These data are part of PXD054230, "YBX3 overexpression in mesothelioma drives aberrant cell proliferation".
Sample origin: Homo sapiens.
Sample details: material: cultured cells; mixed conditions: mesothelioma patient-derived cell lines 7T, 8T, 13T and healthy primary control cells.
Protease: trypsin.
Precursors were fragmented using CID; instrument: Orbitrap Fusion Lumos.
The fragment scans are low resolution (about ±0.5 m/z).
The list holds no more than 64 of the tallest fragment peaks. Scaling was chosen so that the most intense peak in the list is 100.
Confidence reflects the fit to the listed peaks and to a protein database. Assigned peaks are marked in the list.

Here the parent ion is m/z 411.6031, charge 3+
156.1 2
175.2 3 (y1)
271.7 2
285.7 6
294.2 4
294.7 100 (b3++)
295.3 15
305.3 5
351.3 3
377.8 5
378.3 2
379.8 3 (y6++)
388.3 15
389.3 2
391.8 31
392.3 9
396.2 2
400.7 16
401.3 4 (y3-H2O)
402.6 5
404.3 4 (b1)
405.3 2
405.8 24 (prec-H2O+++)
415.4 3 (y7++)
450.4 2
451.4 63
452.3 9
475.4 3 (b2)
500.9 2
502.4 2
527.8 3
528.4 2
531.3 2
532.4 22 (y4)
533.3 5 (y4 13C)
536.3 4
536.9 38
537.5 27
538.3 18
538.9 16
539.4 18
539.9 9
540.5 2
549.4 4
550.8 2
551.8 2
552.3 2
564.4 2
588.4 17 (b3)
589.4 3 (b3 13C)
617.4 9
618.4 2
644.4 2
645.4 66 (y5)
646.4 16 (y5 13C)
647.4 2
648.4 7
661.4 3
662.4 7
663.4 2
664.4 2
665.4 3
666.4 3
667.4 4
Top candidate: [TMTpro]-VAIIIPFR [75%] / something else [25%]
Observed mass: 1231.787 Da